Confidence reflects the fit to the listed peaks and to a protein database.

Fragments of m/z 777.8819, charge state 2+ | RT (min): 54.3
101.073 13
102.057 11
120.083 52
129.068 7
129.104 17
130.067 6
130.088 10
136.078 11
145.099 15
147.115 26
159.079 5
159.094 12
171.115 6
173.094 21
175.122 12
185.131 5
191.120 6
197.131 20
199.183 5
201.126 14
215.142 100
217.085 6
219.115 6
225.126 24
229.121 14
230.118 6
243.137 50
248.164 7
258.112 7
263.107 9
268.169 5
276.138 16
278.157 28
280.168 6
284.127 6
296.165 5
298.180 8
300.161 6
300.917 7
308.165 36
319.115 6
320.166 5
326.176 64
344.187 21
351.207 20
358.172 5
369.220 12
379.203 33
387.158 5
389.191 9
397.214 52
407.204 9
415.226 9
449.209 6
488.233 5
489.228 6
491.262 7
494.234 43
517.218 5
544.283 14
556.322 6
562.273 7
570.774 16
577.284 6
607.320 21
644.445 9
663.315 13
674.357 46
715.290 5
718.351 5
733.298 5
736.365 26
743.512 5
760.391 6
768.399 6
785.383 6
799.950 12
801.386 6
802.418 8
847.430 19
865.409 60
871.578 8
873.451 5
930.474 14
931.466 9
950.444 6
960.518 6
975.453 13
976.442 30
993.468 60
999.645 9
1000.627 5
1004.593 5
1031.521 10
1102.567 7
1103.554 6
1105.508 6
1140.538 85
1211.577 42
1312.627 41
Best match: ELTAFQEELSEMK 99%
Mods: none
Elemental formula: C67H107N15O25S
Monoisotopic mass: 1553.7283 Da
Precursor mass error: +13.4 ppm
Bonds covered: 11 of 12
Protein match: Chromosome partition protein Smc (smc, A0A7Z8CXQ5)
Position in protein: 247-259
Protein's organism: Carnobacterium divergens
Matched peaks:
147.115	y1 +K
278.157	y2 +M
407.204	y3 +E
494.234	y4 +S
607.320	y5 +L
736.365	y6 +E
865.409	y7 +E
993.468	y8 +Q
1140.538	y9 +F
570.774	y9^2
1211.577	y10 +A
1312.627	y11 +T
243.137	b2 +EL
344.187	b3 +T
415.226	b4 +A
129.104	y1-H2O
130.088	y1-NH3
389.191	y3-H2O
718.351	y6-H2O
975.453	y8-H2O
976.442	y8-NH3
488.233	y8-H2O^2
225.126	b2-H2O
326.176	b3-H2O
397.214	b4-H2O
544.283	b5-H2O
801.386	b7-H2O
102.057	a1
215.142	a2
145.099	TA-CO internal
173.094	TA internal
191.120	AF-CO internal
201.126	LS internal
217.085	SE internal
219.115	AF internal
230.118	QE-CO internal
258.112	QE internal
276.138	FQ internal
320.166	TAF internal
387.158	QEE internal
101.073	imm. Q
120.083	imm. F

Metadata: Experimental condition: material: bacterial cells; medium: meat simulation medium; time: exponential growth phase. Proteins were digested with trypsin. MS instrument: Q Exactive HF-X | fragmentation: HCD.